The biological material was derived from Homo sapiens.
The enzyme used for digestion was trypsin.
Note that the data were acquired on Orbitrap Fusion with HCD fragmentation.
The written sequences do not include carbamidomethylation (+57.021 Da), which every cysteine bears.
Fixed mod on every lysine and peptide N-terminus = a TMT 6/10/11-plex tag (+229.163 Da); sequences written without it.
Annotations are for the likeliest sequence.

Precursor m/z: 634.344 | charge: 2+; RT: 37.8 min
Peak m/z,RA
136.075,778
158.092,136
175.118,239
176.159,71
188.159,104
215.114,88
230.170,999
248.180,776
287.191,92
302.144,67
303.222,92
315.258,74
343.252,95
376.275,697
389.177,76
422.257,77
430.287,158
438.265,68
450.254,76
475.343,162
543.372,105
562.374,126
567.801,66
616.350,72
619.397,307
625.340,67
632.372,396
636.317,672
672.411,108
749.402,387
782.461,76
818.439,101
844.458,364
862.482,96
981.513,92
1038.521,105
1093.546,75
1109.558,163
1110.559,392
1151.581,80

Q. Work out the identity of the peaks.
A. 230.170 (cleaved tag), 136.075 (Imm-Y), 636.317 (b4), 632.372 (y6), 749.402 (b5), 175.118 (y1), 158.092 (y1-NH3), 818.439 (y8), 862.482 (b6), 287.191 (b1), 215.114 (y2-NH3), 422.257 (a2), 450.254 (b2), 389.177 (y4-NH3), 302.144 (y3-NH3), 625.340 (prec-H2O^2)

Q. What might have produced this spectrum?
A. {"GYADLISSGR": 0.99}